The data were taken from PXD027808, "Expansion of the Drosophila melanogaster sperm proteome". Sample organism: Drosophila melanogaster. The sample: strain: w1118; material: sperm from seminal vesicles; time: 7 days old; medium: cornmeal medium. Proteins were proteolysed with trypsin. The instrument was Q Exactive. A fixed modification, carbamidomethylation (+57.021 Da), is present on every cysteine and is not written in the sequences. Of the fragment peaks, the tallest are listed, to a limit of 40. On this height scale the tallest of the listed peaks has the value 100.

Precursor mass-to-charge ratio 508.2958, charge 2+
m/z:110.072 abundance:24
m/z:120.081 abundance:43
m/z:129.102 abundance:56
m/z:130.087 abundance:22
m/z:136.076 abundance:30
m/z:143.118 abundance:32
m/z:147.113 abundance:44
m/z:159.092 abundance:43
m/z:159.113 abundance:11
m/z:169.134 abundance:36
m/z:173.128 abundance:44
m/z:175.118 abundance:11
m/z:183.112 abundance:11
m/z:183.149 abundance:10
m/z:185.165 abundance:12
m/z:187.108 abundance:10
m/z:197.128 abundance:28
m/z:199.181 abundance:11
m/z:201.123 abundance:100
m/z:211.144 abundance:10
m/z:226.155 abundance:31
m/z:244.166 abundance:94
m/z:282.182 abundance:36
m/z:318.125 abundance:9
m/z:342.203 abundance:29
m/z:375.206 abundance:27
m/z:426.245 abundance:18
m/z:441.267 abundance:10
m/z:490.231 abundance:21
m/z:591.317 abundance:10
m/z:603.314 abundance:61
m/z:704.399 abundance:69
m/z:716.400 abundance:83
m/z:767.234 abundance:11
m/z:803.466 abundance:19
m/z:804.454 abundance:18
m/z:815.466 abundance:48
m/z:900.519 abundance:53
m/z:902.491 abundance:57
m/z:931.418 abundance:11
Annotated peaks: 129.102 y1-H2O | 130.087 y1-NH3 | 147.113 y1 | 159.113 SV-CO internal | 173.128 a2 | 183.112 b2-H2O | 187.108 SV internal | 201.123 b2 | 226.155 y2-H2O | 244.166 y2 | 282.182 b3-H2O | 342.203 LLD internal | 375.206 y3 | 441.267 VLLD internal | 490.231 y4 | 603.314 y5 | 716.400 y6 | 815.466 y7 | 902.491 y8
Ranked matches: {"LSVLLDMPK": 0.99}
PTMs: none
Chemical formula: C46H82N10O13S
Theoretical neutral mass: 1014.5784 Da
Mass error: -1.3 ppm
Share of listed intensity explained: 61%
Measured neutral mass: 1014.577 Da
Residues the ladder does not order: none